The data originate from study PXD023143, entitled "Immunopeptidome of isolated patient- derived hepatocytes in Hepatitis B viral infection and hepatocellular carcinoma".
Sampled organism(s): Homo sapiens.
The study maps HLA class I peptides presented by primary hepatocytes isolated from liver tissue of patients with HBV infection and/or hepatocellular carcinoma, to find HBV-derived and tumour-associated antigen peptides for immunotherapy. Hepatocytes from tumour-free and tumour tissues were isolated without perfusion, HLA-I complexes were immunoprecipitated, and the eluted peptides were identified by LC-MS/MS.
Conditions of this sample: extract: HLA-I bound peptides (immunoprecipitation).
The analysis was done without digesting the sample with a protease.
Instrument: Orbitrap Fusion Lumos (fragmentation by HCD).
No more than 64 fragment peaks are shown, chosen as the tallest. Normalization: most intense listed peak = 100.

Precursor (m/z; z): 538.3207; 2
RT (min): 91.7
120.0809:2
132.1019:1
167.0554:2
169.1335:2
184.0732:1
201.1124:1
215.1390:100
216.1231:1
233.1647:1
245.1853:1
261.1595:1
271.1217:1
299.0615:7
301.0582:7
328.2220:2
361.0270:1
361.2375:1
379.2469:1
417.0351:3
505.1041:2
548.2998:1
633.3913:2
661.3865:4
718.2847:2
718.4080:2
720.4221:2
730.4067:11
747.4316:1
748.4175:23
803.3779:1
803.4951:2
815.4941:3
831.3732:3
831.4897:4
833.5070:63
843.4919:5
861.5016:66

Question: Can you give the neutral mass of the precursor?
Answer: 1074.627 Da, found by subtracting 1.00728 from the m/z and multiplying the difference by 2.

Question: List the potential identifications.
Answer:
#1 MRLFLSLPV (prob. 0.98)

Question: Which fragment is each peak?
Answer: imm F 120.08 | y2 215.14 | LF-CO internal 233.16 | LF internal 261.16 | b2-NH3 271.12 | y3 328.22 | b4 548.30 | a5 633.39 | b5 661.39 | a6 720.42 | b6-H2O 730.41 | b6 748.42 | a7 833.51 | b7-H2O 843.49 | b7 861.50

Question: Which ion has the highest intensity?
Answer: m/z 215.1390 = y2; the last 2 residues (PV), charge 1+.

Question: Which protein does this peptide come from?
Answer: Apolipoprotein C-I (APOC1, P02654), residues 1 to 9.

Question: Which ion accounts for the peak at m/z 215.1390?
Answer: m/z 215.1390 is assigned as y2, that is, the last 2 residues (PV), charge 1+.

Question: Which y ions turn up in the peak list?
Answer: y2 and y3.